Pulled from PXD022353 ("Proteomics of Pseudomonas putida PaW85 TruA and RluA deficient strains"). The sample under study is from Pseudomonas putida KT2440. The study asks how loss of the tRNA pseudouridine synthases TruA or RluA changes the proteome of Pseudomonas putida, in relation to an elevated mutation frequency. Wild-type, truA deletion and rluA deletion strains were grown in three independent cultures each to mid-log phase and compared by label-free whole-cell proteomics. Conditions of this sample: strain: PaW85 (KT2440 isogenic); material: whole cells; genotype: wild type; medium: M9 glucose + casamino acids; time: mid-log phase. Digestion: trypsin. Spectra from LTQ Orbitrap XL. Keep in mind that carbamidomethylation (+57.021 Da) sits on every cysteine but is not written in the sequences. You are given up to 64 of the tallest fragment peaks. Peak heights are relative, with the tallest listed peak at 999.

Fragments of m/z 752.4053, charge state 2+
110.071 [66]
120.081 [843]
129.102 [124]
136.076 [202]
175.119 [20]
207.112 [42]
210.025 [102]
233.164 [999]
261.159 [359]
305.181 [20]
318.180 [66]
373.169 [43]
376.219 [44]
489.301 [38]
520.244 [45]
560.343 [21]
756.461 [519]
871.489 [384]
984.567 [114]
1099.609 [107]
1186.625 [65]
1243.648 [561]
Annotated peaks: {"305.18": "y3", "376.22": "y4", "489.30": "y5", "560.34": "y6", "756.46": "y8", "871.49": "y9", "984.57": "y10", "1099.61": "y11", "1186.63": "y12", "1243.65": "y13", "261.16": "b2", "318.18": "b3", "520.24": "b5", "129.10": "y1-18", "233.16": "a2", "373.17": "internal LGSD", "120.08": "immonium F"}
First choice: FLGSDIDPVALASAK
Match confidence: 0.99
Other contenders: none in contention
Modifications: none
Formula: C68H110N16O22
Calculated mass: 1502.7981 Da
Share of listed intensity explained: 91%
Bond coverage: 10 of 14
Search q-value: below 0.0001
Taxon: Pseudomonas putida
Measured neutral mass: 1502.796 Da
Order not shown by the fragments: F1-L2, P8-V9, S13-K15